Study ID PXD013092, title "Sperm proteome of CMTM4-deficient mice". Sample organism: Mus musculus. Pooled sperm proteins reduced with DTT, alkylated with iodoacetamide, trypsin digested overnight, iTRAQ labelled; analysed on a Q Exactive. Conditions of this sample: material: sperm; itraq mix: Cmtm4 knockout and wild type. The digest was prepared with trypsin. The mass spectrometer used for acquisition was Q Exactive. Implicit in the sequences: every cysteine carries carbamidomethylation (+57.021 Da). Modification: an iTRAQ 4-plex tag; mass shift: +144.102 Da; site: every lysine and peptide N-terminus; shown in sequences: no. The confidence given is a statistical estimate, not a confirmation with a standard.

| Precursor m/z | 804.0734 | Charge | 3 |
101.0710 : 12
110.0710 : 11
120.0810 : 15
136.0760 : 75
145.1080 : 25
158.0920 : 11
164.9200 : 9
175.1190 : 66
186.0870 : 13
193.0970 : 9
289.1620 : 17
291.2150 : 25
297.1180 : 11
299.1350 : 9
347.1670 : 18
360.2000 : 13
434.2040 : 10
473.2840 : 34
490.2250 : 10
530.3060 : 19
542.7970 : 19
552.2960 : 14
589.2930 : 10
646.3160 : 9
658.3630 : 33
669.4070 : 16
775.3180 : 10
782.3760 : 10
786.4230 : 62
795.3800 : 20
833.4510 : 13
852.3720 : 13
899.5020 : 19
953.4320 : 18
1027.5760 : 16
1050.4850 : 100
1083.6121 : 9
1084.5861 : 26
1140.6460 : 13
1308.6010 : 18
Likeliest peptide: GTGLGQQLQGYIPSNYVAEDR
Match confidence: 99%
Alternatives: none found
Mods: only the fixed ones; Explained intensity: 65%; Cleavages seen: 12 of 20; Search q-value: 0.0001; Neutral mass: 2409.198 Da
Identified fragments: 101.0710 imm Q, 136.0760 imm Y, 145.1080 tag ion, 158.0920 y1-NH3, 175.1190 y1, 186.0870 internal GQ, 299.1350 internal PSN, 360.2000 b3, 473.2840 b4, 490.2250 y4, 530.3060 b5, 589.2930 y5, 658.3630 b6, 786.4230 b7, 899.5020 b8, 953.4320 y8, 1050.4850 y9, 1084.5861 b10